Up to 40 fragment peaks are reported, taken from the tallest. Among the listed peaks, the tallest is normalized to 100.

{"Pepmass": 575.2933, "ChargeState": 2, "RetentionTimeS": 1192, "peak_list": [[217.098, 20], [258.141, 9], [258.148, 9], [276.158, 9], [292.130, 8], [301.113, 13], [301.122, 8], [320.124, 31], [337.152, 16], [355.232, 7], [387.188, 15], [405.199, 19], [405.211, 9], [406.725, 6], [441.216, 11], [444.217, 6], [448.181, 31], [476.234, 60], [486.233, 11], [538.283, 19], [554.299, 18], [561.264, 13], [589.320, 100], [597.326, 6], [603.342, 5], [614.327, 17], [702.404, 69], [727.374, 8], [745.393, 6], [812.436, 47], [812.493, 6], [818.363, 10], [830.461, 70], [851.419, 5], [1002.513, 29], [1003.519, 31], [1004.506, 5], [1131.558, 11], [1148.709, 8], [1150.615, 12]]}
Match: FD(+57.02)QLLAEEK
Conf.: 0.65
Not ruled out: (+57.02)-FDQLLAEEK (0.25)
The site of the modification is ambiguous.
Neutral mass: 1148.572 Da
Peak identities (best match): 258.148 y2-H2O | 276.158 y2 | 292.130 a2 | 301.113 int(D(+57.02)Q) | 320.124 b2 | 355.232 int(QLL) | 387.188 y3-H2O | 405.199 y3 | 406.725 y7-H2O²⁺ | 448.181 b3 | 476.234 y4 | 561.264 b4 | 589.320 y5 | 702.404 y6 | 727.374 b6-H2O | 745.393 b6 | 830.461 y7 | 1002.513 y8 | 1003.519 y8 isotope

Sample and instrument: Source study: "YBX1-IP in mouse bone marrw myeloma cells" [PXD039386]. Derived from Mus musculus. Cell lysis, YBX1 immunoprecipitation, SDS-PAGE, in-gel reduction (DTT), alkylation (iodoacetamide) and trypsin digestion, peptide extraction with acetonitrile/formic acid; LC-MS/MS on Q Exactive HF. Peptides were generated by digestion with trypsin. Acquisition details: instrument Q Exactive HF, fragmentation CID.